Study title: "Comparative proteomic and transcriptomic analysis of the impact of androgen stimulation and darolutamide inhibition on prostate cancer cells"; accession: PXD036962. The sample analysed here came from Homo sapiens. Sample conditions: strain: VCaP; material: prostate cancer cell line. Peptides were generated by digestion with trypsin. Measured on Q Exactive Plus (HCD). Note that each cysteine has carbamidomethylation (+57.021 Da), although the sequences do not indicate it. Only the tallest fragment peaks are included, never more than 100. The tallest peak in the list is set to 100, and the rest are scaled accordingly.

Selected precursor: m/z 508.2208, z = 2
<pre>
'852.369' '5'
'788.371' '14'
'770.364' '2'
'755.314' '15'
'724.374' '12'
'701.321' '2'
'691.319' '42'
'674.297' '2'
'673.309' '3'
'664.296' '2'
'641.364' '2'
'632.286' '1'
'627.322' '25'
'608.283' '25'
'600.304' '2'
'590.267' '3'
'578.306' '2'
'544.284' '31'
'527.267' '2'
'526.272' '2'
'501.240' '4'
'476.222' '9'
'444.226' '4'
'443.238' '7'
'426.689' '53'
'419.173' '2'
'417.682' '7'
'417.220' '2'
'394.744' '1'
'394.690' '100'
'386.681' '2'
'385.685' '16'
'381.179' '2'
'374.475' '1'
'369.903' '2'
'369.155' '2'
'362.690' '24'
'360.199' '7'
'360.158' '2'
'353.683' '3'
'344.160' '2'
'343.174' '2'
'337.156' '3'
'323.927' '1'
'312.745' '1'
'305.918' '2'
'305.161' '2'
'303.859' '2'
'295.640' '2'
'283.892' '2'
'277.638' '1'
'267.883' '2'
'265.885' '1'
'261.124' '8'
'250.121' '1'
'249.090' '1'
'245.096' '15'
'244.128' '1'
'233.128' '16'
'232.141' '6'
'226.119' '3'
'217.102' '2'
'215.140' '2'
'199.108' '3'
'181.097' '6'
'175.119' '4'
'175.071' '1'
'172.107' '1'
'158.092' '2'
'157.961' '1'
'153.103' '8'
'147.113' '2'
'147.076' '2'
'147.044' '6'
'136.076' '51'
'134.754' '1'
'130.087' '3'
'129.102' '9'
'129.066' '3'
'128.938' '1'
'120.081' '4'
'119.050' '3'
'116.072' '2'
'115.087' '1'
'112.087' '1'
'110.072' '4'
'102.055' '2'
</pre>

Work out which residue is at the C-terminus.
That is arginine (R).

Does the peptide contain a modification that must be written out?
Reportable modification: yes; oxidation on M3 and oxidation on M5.

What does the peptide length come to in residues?
8 residues.

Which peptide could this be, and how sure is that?
YPM[+15.9949]TM[+15.9949]QGR
Confidence: high

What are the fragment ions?
175.119 y1 +R, 232.141 y2 +G, 360.199 y3 +Q, 608.283 y5 +TM[+15.9949], 755.314 y6 +M[+15.9949], 852.369 y7 +P, 426.689 y7^2, 261.124 b2 +YP, 158.092 y1-NH3, 343.174 y3-NH3, 443.238 y4-CH4SO, 544.284 y5-CH4SO, 590.267 y5-H2O, 295.640 y5-H2O^2, 691.319 y6-CH4SO, 369.155 y6-H2O^2, 788.371 y7-CH4SO, 394.690 y7-CH4SO^2, 417.682 y7-H2O^2, 344.160 b3-CH4SO, 233.128 a2, 476.222 p-CH4SO^2, 112.087 imm R-NH3, 136.076 imm Y

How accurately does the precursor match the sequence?
The calculated m/z equals 508.2204; accordingly, the error equals +0.7 ppm.

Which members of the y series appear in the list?
y1, y2, y3, y5, y6 and y7.